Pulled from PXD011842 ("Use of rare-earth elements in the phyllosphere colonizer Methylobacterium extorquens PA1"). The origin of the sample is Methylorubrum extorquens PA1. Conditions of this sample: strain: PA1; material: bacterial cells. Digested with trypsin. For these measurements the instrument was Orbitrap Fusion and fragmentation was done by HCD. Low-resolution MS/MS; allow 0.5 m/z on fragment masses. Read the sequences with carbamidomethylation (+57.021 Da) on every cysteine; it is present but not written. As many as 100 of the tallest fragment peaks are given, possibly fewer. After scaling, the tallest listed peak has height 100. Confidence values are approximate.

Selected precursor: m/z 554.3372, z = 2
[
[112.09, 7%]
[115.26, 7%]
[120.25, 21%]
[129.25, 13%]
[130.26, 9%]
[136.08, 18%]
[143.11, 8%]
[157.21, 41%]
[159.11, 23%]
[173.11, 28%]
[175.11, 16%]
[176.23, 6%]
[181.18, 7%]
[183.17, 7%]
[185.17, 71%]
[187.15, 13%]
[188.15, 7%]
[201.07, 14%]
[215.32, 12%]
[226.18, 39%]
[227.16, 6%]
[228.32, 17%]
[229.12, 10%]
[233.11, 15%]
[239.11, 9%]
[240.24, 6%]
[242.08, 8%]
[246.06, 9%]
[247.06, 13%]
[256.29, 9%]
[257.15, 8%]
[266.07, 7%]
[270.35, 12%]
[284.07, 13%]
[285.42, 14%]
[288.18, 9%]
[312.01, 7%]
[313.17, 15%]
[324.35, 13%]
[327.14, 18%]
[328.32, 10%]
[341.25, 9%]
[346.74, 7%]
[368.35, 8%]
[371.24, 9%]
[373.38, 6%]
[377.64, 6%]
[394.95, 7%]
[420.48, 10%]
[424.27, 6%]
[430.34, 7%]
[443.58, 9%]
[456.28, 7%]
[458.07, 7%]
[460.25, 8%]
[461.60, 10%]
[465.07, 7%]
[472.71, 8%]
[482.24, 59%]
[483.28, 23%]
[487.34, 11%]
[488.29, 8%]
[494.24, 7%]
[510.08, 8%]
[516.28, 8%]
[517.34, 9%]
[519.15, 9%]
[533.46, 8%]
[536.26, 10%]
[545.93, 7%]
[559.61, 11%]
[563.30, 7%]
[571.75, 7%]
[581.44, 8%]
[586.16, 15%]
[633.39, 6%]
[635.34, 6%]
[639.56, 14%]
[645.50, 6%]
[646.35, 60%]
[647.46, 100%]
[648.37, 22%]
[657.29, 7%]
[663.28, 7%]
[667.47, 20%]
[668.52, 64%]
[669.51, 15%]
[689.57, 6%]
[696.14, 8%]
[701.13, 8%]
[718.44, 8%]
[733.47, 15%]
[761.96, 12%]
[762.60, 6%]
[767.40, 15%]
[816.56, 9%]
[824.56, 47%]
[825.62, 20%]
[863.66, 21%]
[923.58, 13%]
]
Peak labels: y1 175.11 | y2 288.18 | y4 482.24 | y5 668.52 | y6 767.40 | y7 824.56 | y8 923.58 | b2 185.17 | b3 284.07 | b4 341.25 | b3-18 266.07 | a2 157.21 | a3 256.29 | a4 313.17 | imm W 159.11 | y4 isotope 483.28 | y5 isotope 669.51 | y7 isotope 825.62
Leading candidate: ALVGVWPPIR
Estimated confidence: 99%
Chemical formula: C54H86N14O11
Backbone bonds with an ion: 7 of 9
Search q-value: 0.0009
Source protein: Putative type I secretion system ATPase (KEC54_15400, A0A1P8QTH4)
Position in protein: 378-387
Protein's organism: Methylorubrum extorquens
Observed mass: 1106.660 Da
Stretches of unproven order: A1-L2